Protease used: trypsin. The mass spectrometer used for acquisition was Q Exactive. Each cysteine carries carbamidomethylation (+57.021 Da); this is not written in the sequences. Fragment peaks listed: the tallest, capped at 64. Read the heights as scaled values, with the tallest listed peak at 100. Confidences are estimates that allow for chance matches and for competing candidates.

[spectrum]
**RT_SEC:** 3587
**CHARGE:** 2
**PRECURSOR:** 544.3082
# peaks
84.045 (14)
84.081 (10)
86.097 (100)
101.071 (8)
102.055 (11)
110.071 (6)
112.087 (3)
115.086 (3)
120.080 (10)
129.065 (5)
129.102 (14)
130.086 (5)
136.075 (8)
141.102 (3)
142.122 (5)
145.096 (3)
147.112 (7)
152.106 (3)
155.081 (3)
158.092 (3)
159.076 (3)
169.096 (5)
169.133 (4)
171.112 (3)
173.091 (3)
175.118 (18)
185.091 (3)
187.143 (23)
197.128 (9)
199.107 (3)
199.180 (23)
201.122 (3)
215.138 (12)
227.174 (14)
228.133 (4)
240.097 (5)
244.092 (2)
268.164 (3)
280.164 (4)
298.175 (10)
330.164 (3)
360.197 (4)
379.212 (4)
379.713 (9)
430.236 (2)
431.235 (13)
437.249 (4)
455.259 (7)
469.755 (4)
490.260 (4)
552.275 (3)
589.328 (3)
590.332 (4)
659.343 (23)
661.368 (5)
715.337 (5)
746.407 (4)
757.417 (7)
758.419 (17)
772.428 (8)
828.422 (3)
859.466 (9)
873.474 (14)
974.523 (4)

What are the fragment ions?
175.12 = y1 +R | 360.20 = y3 +AN | 431.24 = y4 +A | 659.34 = y6 +DI | 772.43 = y7 +L | 873.47 = y8 +T | 974.52 = y9 +T | 215.14 = b2 +LT | 158.09 = y1-NH3 | 197.13 = b2-H2O | 298.18 = b3-H2O | 187.14 = a2 | 330.16 = internal-TLD | 86.10 = imm. L/I | 112.09 = imm. R-NH3

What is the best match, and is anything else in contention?
  LTTLDIAANR, 99%

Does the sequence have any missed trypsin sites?
None.